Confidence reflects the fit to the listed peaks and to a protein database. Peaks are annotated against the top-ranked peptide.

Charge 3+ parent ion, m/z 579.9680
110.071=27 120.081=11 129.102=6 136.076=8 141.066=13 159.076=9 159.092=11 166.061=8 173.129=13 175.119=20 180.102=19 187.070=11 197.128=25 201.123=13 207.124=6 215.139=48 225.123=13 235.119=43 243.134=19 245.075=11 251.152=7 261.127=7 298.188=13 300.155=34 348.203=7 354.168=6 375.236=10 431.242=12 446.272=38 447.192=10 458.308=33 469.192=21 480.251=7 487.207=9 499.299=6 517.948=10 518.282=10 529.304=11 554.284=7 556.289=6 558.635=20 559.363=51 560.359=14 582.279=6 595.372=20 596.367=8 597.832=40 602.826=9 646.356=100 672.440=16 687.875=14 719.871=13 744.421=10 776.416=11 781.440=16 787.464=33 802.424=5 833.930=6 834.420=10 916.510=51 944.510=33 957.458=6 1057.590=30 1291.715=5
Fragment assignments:
175.119 → y1
458.308 → y4
595.372 → y5
298.188 → y5^2
781.440 → y6
944.510 → y7
1057.590 → y8
529.304 → y8^2
597.832 → y9^2
1291.715 → y10
646.356 → y10^2
719.871 → y11^2
480.251 → y11^3
776.416 → y12^2
517.948 → y12^3
833.930 → y13^2
556.289 → y13^3
187.070 → b2
300.155 → b3
447.192 → b4
957.458 → b8
687.875 → y11-CH4SO^2
744.421 → y12-CH4SO^2
159.076 → a2
558.635 → precursor-CH4SO^3
207.124 → int. PH-CO
235.119 → int. PH
251.152 → int. HL
261.127 → int. LM[+15.9949]
348.203 → int. PHL
487.207 → int. YWH
110.071 → imm(H)
136.076 → imm(Y)
159.092 → imm(W)
518.282 → y12^3 isotope
Shortlist:
#1 ADLM[+15.9949]PHLYWHGLLR 0.99
Modifications: oxidation on M4 | Elemental formula: C81H120N22O19S | Theoretical neutral mass: 1736.8821 Da | Precursor mass error: +0.1 ppm | Bond coverage: 11 of 13 | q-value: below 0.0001 | Neutral mass: 1736.882 Da

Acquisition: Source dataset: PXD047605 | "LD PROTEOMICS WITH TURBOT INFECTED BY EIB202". Species of origin: Scophthalmus maximus. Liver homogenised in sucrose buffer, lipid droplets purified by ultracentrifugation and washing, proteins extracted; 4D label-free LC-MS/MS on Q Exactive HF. The sample: material: liver lipid droplets; time: 48 hours post-injection; treatment: PBS injection (control). The digest was prepared with trypsin. Instrument: Q Exactive HF; fragmentation: HCD.